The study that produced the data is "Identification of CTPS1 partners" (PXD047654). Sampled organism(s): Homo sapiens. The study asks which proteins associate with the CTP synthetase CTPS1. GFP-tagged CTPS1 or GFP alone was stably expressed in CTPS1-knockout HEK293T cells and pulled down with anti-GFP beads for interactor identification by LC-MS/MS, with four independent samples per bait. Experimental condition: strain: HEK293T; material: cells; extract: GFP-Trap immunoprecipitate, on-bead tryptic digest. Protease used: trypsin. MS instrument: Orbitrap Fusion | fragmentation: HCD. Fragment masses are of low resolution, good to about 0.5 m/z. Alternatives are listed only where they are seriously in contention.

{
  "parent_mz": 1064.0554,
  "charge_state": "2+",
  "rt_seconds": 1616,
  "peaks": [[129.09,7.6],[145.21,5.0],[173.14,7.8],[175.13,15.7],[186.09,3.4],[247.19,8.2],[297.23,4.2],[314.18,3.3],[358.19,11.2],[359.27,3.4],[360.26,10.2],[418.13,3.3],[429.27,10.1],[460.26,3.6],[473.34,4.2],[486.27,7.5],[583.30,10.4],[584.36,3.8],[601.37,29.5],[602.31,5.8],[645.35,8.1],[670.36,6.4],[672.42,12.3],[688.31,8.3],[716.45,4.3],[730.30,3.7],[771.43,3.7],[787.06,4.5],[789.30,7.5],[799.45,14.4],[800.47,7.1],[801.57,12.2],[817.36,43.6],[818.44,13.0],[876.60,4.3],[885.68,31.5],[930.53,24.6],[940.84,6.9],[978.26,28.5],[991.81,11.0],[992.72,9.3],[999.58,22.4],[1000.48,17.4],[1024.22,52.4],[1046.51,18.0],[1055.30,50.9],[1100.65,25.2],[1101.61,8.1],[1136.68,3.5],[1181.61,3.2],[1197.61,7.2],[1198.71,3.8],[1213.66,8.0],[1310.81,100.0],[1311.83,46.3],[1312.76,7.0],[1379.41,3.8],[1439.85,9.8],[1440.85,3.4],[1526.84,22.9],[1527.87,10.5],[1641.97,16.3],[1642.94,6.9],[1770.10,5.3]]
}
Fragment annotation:
* 175.13 = y1
* 360.26 = y3
* 473.34 = y4
* 672.42 = y6
* 801.57 = y7
* 930.53 = y8
* 1100.65 = y10
* 1213.66 = y11
* 1310.81 = y12
* 1439.85 = y13
* 1526.84 = y14
* 1641.97 = y15
* 1770.10 = y16
* 885.68 = y16++
* 978.26 = y18++
* 173.14 = b2
* 358.19 = b4
* 486.27 = b5
* 688.31 = b7
* 817.36 = b8
* 1197.61 = b12
* 876.60 = y16-H2O++
* 583.30 = b6-H2O
* 670.36 = b7-H2O
* 799.45 = b8-H2O
* 145.21 = a2
* 789.30 = a8
* 999.58 = a10
* 601.37 = b6 or y5
* 1055.30 = p-H2O++
* 359.27 = b4 iso1
* 818.44 = b8 iso1
* 1101.61 = y10 iso1
* 1198.71 = b12 iso1
* 1311.83 = y12 iso1
* 1440.85 = y13 iso1
* 1527.87 = y14 iso1
* 1642.94 = y15 iso1
Putative peptide: TAGQKDSEPLGIEEAQIGKR 0.99
Modifications: none | Formula: C89H151N27O33 | Calculated monoisotopic mass: 2126.0968 Da | Cleavages seen: 14 of 19 | From protein: DNA-directed RNA polymerase I subunit RPA1 (POLR1A, O95602) | Protein's organism: Homo sapiens | Neutral mass: 2126.096 Da